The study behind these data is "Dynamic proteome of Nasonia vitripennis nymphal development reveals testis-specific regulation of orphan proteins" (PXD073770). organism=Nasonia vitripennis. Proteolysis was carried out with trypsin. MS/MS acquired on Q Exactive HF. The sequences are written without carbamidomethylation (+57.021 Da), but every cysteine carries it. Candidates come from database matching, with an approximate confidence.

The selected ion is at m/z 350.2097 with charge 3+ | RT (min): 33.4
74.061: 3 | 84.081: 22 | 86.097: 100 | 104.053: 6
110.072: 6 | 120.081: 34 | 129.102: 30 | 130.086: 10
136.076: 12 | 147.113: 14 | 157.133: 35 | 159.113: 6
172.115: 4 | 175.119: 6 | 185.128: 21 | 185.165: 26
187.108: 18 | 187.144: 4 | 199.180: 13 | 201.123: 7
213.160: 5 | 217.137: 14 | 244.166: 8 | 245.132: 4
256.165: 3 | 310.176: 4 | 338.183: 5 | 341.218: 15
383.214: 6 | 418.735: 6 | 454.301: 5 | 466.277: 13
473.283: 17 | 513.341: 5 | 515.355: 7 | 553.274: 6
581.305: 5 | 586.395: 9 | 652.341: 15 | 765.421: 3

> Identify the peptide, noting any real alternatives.
VIALADYRK 99%

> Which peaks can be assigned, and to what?
147.113	y1
74.061	y1 2+
466.277	y3
581.305	y4
652.341	y5
765.421	y6
383.214	y6 2+
418.735	y7 2+
213.160	b2
129.102	y1-H2O
130.086	y1-NH3
185.165	a2
157.133	internal IA-CO
185.128	internal IA
256.165	internal ALA
84.081	imm(K-NH3)
86.097	imm(L/I)
136.076	imm(Y)

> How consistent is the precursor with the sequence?
That is an error of -0.4 ppm, since the calculated m/z is 350.2098.